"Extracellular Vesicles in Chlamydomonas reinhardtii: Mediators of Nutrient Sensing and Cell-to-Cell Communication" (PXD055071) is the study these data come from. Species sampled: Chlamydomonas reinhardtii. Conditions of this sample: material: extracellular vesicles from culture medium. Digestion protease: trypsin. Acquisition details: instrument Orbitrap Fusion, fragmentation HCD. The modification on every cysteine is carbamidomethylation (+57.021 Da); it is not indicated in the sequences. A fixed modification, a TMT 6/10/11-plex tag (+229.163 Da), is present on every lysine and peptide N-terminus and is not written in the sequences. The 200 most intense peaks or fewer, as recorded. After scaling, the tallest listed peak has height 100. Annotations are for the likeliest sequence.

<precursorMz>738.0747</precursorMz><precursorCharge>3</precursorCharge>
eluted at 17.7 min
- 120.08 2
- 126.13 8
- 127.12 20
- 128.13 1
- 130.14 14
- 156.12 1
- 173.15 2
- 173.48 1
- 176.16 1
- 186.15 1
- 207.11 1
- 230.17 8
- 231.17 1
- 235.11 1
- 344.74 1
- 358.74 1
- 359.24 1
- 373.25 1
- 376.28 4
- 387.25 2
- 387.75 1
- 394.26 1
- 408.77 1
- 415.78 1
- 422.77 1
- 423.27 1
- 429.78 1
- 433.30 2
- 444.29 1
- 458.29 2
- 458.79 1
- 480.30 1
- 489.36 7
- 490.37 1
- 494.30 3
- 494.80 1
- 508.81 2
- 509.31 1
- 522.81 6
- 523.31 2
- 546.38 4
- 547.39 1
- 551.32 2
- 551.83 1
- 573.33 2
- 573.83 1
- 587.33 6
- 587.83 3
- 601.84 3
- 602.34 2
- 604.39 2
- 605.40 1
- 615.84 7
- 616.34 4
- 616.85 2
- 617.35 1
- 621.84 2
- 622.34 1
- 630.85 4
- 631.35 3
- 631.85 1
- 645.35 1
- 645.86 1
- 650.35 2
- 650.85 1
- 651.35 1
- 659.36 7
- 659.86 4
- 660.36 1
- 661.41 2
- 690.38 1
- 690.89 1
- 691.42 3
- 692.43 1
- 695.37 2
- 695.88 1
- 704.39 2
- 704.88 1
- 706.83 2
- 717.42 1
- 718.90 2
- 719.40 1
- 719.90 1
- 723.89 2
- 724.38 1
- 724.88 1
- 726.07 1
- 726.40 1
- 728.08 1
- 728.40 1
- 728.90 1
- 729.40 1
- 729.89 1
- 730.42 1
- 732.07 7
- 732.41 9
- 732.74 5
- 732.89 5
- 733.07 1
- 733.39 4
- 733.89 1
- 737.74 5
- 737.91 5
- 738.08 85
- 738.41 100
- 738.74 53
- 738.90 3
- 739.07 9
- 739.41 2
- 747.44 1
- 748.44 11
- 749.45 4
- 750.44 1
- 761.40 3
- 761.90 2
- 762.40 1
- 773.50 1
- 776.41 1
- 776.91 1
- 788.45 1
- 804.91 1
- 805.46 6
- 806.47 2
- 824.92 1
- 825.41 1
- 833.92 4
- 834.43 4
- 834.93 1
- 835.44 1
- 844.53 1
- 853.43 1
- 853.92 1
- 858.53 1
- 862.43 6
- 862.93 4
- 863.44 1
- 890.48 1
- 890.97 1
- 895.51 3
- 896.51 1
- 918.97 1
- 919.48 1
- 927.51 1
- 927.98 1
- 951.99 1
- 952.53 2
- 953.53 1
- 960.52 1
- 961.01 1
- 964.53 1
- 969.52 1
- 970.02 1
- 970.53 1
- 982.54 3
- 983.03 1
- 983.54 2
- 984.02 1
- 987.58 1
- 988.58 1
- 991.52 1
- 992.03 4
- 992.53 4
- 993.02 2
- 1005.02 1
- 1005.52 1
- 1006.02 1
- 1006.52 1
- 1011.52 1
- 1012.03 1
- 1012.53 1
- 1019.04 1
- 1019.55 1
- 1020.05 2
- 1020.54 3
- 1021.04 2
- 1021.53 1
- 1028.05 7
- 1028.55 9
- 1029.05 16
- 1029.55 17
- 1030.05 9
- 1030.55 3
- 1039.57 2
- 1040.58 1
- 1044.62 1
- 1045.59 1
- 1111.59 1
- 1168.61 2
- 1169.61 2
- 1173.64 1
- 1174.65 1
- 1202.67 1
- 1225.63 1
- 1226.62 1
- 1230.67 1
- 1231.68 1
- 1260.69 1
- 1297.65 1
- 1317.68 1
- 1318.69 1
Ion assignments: nothing assigned
Potential peptides: no reliable match
Measured neutral mass: 2211.202 Da